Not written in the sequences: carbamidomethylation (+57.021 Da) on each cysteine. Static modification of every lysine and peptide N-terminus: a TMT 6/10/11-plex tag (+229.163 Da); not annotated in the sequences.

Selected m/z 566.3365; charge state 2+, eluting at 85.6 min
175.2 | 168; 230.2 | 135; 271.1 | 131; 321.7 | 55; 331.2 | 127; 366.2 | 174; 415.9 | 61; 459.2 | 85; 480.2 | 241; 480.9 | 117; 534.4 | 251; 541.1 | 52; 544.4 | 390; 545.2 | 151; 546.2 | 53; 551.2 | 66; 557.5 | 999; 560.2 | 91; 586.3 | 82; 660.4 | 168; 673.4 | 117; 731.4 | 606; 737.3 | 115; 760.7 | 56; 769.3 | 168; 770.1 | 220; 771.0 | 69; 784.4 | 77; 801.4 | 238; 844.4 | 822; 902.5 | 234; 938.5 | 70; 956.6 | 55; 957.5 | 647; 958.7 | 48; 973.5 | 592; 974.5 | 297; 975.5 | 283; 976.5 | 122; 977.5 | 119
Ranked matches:
1) TQSNAILR	near certain, 99%
PTMs: only the fixed ones
Formula: C45[13C]4H87N14[15N]O15
Calculated mass: 1130.6611 Da
Matched intensity: 50%
Bond coverage: 7 of 7
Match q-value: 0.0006
Precursor neutral mass: 1130.658 Da
Order not fixed by the main ion series: none
Identified fragments: 175.2 [y1]; 271.1 [y2-NH3]; 331.2 [b1]; 459.2 [b2]; 557.5 [precursor-H2O^2]; 586.3 [y5]; 660.4 [b4]; 673.4 [y6]; 731.4 [b5]; 784.4 [y7-NH3]; 801.4 [y7]; 844.4 [b6]; 957.5 [b7]; 958.7 [b7+i]

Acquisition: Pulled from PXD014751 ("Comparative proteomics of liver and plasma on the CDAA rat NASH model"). Sample: Rattus norvegicus. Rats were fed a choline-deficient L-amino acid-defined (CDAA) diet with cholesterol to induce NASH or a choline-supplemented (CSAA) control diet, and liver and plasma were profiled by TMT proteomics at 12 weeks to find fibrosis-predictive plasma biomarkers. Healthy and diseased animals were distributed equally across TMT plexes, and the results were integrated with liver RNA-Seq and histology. Conditions of this sample: strain: Han Wistar (RjHan:WI); time: 12 weeks on diet; diet: CDAA and CSAA animals mixed in one TMT plex. The peptides come from proteins digested with trypsin. Acquisition details: instrument Orbitrap Fusion Lumos, fragmentation CID. Fragment masses are of low resolution, good to about 0.5 m/z.